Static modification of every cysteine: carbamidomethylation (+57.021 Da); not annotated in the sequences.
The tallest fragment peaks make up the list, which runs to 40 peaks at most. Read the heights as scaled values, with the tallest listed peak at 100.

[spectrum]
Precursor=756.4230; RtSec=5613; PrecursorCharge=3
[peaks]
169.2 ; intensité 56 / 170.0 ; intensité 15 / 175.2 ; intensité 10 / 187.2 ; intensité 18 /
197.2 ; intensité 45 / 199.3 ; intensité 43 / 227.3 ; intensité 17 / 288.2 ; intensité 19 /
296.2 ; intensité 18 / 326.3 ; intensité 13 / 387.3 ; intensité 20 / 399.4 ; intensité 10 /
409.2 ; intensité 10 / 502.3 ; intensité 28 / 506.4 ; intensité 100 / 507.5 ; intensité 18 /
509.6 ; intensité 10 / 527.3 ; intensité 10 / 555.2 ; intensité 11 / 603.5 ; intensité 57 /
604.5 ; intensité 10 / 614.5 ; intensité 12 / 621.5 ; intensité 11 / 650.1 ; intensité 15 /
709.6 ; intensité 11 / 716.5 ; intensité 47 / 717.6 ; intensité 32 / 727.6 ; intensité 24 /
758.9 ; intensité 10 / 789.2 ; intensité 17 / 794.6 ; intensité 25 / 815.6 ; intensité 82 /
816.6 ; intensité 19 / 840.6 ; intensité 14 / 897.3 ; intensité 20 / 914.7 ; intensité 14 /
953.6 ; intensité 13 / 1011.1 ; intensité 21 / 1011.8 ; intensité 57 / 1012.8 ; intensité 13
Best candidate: LIAGAETAIETGEPVVLTDVIR
Posterior probability: 0.99
Alternative assignments: none
Modifications: none; Bond coverage: 14 of 21; Residues whose order the peaks leave open: A3-E6, T7-A8, T11-E13
Explained peaks:
ion	m/z
y1+	175.2
y2+	288.2
y3+	387.3
y4+	502.3
y5+	603.5
y6+	716.5
y7+	815.6
y8+	914.7
y9+	1011.8
y9++	506.4
y12++	650.1
b2+	227.3
b6+	555.2
b8+	727.6
b9+	840.6
a2+	199.3
y5+ iso1	604.5
y7+ iso1	816.6
y9+ iso1	1012.8

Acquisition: The sample is from Methylorubrum extorquens PA1. Recorded for this sample: strain: PA1; material: bacterial cells. Enzymatic digestion was performed using trypsin. Instrument and fragmentation method: Orbitrap Fusion, HCD. Fragments were measured at unit resolution, so match them within 0.5 m/z.